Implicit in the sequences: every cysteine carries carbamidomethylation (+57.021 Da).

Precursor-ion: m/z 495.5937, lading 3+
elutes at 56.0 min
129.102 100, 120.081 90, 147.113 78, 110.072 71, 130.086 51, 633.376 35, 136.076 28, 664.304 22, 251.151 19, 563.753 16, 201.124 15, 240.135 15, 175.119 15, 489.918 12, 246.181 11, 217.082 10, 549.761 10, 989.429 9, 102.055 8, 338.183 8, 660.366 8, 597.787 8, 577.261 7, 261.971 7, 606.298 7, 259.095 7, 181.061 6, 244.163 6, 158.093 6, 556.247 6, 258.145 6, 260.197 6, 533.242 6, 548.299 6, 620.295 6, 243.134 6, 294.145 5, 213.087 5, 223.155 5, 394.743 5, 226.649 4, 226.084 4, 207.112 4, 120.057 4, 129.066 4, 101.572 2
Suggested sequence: KEDGFQFHHLVK (confidence 99%)
Elemental formula: C69H101N19O18 | Theoretical neutral mass: 1483.7572 Da | Intensity explained: 71% | Bonds covered: 7 of 11 | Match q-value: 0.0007 | Protein: GH07855p (anon-WO0140519.78, Q7K2U6) | Position in protein: 65-76 | Species: Drosophila melanogaster | Observed mass: 1483.759 Da | Residues whose order the peaks leave open: K1-E2, D3-F5, Q6-F7
Fragment annotation: 102.055 [imm(E)]; 110.072 [imm(H)]; 120.081 [imm(F)]; 129.102 [y1-H2O]; 130.086 [y1-NH3]; 147.113 [y1]; 223.155 [int HL-CO]; 240.135 [b2-H2O]; 246.181 [y2]; 251.151 [int HL]; 258.145 [b2]; 489.918 [prec-NH3+++]; 548.299 [y9-NH3++]; 563.753 [b9++]; 577.261 [b5]; 620.295 [b10++]; 633.376 [y5]; 989.429 [b8]

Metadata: Origin (species): Drosophila melanogaster. Sample conditions: strain: w1118; material: sperm from seminal vesicles; time: 7 days old; medium: cornmeal medium. Digestion enzyme: trypsin. The measurements were made on Q Exactive.